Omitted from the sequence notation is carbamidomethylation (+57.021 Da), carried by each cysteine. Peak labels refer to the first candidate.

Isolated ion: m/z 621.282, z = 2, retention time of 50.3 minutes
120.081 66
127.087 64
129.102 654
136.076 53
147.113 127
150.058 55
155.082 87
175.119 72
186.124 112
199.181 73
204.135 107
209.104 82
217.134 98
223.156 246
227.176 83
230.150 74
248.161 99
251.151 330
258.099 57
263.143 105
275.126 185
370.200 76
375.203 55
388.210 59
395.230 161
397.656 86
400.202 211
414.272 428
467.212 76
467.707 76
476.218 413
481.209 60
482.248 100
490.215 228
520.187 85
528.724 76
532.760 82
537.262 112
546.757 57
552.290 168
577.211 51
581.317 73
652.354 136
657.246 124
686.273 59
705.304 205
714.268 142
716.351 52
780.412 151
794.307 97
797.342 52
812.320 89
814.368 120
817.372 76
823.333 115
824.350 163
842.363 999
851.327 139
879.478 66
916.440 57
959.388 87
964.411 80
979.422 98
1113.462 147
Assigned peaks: 842.363 -> b7, 490.215 -> b8++, 400.202 -> y3, 705.304 -> b6, 824.350 -> b7-H2O, 1113.462 -> y9, 657.246 -> PFCDH internal, 814.368 -> a7, 186.124 -> b2, 537.262 -> y4, 263.143 -> y2, 979.422 -> b8, 794.307 -> y6-H2O, 812.320 -> y6, 959.388 -> y7, 397.656 -> y6-H2O++, 520.187 -> PFCD internal, 528.724 -> y8++, 120.081 -> Imm-F, 481.209 -> b8-H2O++, 388.210 -> HHL internal, 546.757 -> b9++, 150.058 -> y1
Proposed sequence: KGPFCDHHLM
Confidence in the match: 99%
Mods: only the fixed ones
Calculated monoisotopic mass: 1240.5481 Da
From protein: Small ribosomal subunit protein uS19 (rpsS, Q8RIF9)
Location: 7-16
Taxon: Fusobacterium nucleatum
Neutral mass: 1240.549 Da

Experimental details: The sample originates from Fusobacterium nucleatum subsp. nucleatum ATCC 23726. Conditions of this sample: strain: ATCC 23726; material: cells; genome: NZ_CP028109.1. The digest was prepared with trypsin. MS/MS on Orbitrap Fusion, fragmentation by HCD.